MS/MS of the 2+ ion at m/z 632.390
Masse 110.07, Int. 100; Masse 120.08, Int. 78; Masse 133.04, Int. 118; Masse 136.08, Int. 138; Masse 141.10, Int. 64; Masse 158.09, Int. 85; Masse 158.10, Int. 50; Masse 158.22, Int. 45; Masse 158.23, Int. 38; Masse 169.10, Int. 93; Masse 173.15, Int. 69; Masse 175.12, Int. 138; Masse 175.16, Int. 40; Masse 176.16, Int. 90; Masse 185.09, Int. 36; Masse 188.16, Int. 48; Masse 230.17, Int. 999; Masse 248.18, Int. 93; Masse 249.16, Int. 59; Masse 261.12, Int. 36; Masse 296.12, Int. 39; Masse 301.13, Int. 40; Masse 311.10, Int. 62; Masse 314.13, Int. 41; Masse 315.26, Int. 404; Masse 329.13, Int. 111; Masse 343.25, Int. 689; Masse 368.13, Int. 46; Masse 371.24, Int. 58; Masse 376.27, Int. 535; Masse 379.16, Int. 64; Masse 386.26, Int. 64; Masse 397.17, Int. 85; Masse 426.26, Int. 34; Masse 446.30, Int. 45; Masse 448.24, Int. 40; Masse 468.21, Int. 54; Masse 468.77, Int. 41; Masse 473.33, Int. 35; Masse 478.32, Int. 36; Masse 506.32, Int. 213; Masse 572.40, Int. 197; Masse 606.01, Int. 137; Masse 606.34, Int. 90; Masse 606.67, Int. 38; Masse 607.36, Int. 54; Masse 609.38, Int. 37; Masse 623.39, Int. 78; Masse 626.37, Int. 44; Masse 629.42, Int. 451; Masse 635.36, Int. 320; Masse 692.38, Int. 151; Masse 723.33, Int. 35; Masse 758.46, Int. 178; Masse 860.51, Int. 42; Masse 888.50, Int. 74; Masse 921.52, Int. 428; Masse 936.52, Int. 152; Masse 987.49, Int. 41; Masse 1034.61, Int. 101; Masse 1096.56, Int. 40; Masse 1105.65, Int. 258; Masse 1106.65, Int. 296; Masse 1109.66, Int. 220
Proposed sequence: (+229.16)-IYEGPVK(+229.16)
Estimated confidence: 0.99
Molecular formula: C54[13C]8H100N10[15N]2O15
Calculated monoisotopic mass: 1262.7640 Da
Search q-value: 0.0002
Species: Oceanidesulfovibrio marinus
Precursor neutral mass: 1262.765 Da
Peak annotations:
136.08 immonium Y
230.17 tag ion
315.26 a1
343.25 b1
376.27 y1
478.32 a2
506.32 b2
572.40 y3
607.36 a3
623.39 precursor-H2O²⁺
629.42 y4
635.36 b3
692.38 b4
758.46 y5
860.51 a6
888.50 b6
921.52 y6

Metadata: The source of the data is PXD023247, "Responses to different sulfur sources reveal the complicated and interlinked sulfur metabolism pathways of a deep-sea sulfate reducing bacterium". Species of origin: Oceanidesulfovibrio marinus. Proteolysis was carried out with trypsin. Tandem mass spectra were obtained on Q Exactive Plus by means of HCD fragmentation.